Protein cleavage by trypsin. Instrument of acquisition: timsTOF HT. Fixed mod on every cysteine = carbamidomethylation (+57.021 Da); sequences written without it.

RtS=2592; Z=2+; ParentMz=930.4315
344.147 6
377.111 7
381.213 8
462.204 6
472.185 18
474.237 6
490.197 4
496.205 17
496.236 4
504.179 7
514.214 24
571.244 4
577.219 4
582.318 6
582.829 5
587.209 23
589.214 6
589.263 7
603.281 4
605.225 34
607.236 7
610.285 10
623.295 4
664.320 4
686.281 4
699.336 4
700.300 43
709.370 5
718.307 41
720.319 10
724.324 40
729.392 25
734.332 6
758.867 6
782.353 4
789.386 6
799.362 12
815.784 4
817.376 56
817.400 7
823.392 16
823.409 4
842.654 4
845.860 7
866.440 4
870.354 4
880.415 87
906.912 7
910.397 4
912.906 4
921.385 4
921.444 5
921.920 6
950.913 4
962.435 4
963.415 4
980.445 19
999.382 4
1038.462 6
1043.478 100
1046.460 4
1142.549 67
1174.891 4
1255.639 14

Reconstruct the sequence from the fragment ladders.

The precursor ion at m/z 930.4315 carries charge 2+, so its neutral mass is 1858.848 Da.

y series, C-terminal end first, starting from the mass of water plus a proton (19.018):
y 381.213: +362.195 = an unresolved gap
y 496.236: +115.023 = D
y 610.285: +114.049 = N
y 724.324: +114.039 = N
y 823.392: +99.068 = V
y 880.415: +57.023 = G
y 1043.478: +163.063 = Y
y 1142.549: +99.071 = V
y 1255.639: +113.090 = L/I
End of the y ladder to MH+: 604.22 = an unresolved gap

Here is the b series, read from the N-terminus and starting from a proton (1.007):
b 344.147: +343.140 = an unresolved gap
b 504.179: +160.032 = C(+57.02)
b 605.225: +101.046 = T
b 718.307: +113.082 = L/I
b 817.376: +99.069 = V
b 980.445: +163.069 = Y

Result: [gap 343.140]CTLVYGVNND[gap 362.195], incomplete where a mass is shown. Mass does not tell L from I, so L stands for either.

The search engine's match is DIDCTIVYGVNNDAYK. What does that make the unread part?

DID accounts for the 343.140 gap (calc. 343.138).
AYK accounts for the 362.195 gap (calc. 362.195).
Peptide mass: 1858.841 Da (calculated).

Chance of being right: 0.99
Marked peaks: 381.213 y3, 496.236 y4, 610.285 y5, 724.324 y6, 823.392 y7, 880.415 y8, 1043.478 y9, 1142.549 y10, 1255.639 y11, 758.867 y13++, 344.147 b3, 504.179 b4, 605.225 b5, 718.307 b6, 817.376 b7, 980.445 b8, 587.209 b5-H2O, 700.300 b6-H2O, 799.362 b7-H2O, 962.435 b8-H2O, 789.386 a7, 921.920 prec-NH3++, 377.111 internal DCT, 474.237 internal CTIV, 490.197 internal IDCT